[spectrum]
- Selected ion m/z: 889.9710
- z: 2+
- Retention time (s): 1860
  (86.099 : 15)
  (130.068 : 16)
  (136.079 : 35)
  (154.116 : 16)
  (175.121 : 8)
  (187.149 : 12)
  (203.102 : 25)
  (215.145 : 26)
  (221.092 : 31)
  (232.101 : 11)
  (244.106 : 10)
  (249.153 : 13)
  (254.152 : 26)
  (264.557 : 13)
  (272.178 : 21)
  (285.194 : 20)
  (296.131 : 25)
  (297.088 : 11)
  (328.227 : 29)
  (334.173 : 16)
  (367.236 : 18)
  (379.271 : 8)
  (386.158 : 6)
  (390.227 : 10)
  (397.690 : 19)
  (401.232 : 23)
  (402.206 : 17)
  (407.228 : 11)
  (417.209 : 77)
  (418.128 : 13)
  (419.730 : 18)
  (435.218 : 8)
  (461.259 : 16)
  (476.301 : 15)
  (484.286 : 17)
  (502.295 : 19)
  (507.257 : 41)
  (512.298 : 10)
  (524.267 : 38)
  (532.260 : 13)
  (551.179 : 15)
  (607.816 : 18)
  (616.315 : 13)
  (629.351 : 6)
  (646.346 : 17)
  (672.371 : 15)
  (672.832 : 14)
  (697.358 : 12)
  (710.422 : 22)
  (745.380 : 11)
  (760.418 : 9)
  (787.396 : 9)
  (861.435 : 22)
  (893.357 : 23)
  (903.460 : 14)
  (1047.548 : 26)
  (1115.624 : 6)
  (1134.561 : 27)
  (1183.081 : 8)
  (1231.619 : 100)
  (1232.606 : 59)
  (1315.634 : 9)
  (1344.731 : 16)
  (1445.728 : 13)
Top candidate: YGLTLPSWTNNIFPR (90%)
Modifications: none
Molecular formula: C84H123N21O22
Calculated mass: 1777.9152 Da
Mass error: +6.9 ppm
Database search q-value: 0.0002
Stretches of unproven order: Y1-G2, N11-F13
Matched peaks:
86.099: imm. L/I
136.079: a1
175.121: y1
221.092: b2
272.178: y2
328.227: LTL internal
334.173: b3
401.232: y3-H2O
402.206: y3-NH3
407.228: a4
417.209: b4-H2O
435.218: b4
524.267: y8++
607.816: y10-NH3++
616.315: y10++
629.351: y5-NH3
646.346: y5
672.832: y11++
760.418: y6
861.435: y7
1047.548: y8
1134.561: y9
1231.619: y10
1232.606: y10 isotope
1344.731: y11
1445.728: y12

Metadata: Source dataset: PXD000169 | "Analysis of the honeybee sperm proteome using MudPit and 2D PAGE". The sample was prepared from Apis mellifera. Sample conditions: material: sperm; time: adult male, 2-3 weeks after emergence; method: MudPIT, strong cation exchange then C18, Agilent QTOF. Enzyme: trypsin.